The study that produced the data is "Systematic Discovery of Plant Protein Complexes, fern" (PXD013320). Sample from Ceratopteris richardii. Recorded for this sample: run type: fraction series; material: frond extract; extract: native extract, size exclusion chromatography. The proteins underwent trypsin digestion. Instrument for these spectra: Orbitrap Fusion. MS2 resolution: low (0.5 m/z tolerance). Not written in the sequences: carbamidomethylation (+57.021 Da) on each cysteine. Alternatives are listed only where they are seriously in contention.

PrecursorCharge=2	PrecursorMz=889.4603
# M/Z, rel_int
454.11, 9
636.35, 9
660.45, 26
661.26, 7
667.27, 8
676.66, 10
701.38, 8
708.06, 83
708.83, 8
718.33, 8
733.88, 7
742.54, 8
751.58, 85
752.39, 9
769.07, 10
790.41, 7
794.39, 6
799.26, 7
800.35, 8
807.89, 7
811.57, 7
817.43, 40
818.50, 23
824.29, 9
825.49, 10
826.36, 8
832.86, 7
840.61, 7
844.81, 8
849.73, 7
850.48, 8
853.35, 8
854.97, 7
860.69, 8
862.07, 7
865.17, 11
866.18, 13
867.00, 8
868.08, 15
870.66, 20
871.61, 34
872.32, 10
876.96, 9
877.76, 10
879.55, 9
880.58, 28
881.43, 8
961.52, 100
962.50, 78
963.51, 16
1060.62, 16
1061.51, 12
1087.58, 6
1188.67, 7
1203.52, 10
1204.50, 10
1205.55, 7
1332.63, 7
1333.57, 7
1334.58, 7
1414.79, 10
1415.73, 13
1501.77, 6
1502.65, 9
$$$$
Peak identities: [(961.52, "y9"), (751.58, "y14(2+)"), (708.06, "y13(2+)"), (962.50, "y9 13C"), (817.43, "b7"), (880.58, "parent-H2O(2+)"), (818.50, "b7 13C"), (1060.62, "y10"), (1061.51, "y10 13C"), (1414.79, "y13"), (636.35, "y6"), (800.35, "b7-NH3"), (718.33, "b6"), (742.54, "y14-H2O(2+)"), (701.38, "b6-NH3"), (807.89, "y15(2+)"), (1188.67, "y11"), (1501.77, "y14")]
Putative peptide: YISPEQVPVEYGGLAR - 0.90
Modifications: none
Chemical formula: C81H124N20O25
Calculated monoisotopic mass: 1776.9046 Da
Explained intensity: 54%
Cleavages seen: 7 of 15
Organism: Ceratopteris richardii
Observed mass: 1776.906 Da